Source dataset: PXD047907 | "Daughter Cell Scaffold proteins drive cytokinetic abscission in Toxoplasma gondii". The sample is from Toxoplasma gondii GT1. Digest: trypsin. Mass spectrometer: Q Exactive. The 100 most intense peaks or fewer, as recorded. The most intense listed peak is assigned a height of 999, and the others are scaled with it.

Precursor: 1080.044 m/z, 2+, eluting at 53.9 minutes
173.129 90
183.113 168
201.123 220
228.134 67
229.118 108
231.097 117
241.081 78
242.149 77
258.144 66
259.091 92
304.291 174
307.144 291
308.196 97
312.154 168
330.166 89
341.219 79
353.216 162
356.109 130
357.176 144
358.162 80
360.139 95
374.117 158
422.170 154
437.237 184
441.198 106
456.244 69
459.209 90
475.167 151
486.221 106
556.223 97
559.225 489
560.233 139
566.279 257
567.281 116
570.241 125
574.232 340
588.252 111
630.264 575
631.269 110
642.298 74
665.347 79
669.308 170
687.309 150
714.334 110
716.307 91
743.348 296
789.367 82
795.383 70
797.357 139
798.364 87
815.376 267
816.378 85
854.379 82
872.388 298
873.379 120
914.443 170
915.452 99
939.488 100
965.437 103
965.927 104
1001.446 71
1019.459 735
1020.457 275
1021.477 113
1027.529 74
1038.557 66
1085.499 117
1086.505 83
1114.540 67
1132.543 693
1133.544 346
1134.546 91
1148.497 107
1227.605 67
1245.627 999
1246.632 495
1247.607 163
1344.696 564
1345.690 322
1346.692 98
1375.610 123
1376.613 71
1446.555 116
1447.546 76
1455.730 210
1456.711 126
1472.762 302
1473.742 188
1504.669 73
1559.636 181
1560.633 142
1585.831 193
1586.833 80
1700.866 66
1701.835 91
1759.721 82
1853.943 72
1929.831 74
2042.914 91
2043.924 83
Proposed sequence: VTEEDLQVLLFEIAHDC[+57.0215]K
Match confidence: 0.99
Elemental formula: C95H151N23O32S
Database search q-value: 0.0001
From protein: Rhoptry protein ROP15 (TGGT1_211290, S7UKJ6)
Peak assignments: 173.129: a2+ | 183.113: b2-H2O+ | 201.123: b2+ | 228.134: QV internal | 229.118: DL internal | 231.097: TE internal | 241.081: EE-H2O internal | 242.149: LQ internal | 259.091: EE internal | 307.144: y2+ | 312.154: b3-H2O+ | 330.166: b3+ | 341.219: LQV internal | 356.109: EED-H2O internal | 357.176: DLQ internal | 358.162: EDL internal | 360.139: TEE internal | 374.117: EED internal | 422.170: y3+ | 441.198: b4-H2O+ | 456.244: DLQV internal | 459.209: b4+ | 475.167: TEED internal | 486.221: EDLQ internal | 556.223: b5-H2O+ | 559.225: y4+ | 560.233: y4+ 13C | 574.232: b5+ | 630.264: y5+ | 631.269: y5+ 13C | 669.308: b6-H2O+ | 743.348: y6+ | 815.376: b7+ | 816.378: b7+ 13C | 854.379: y7-H2O+ | 872.388: y7+ | 914.443: b8+ | 915.452: b8+ 13C | 1001.446: y8-H2O+ | 1019.459: y8+ | 1020.457: y8+ 13C | 1027.529: b9+ | 1114.540: y9-H2O+ | 1132.543: y9+ | 1133.544: y9+ 13C | 1134.546: y9+ 13C2 | 1227.605: y10-H2O+ | 1245.627: y10+ | 1246.632: y10+ 13C | 1344.696: y11+ | 1345.690: y11+ 13C | 1346.692: y11+ 13C2 | 1455.730: y12-NH3+ | 1472.762: y12+ | 1585.831: y13+ | 1586.833: y13+ 13C | 1700.866: y14+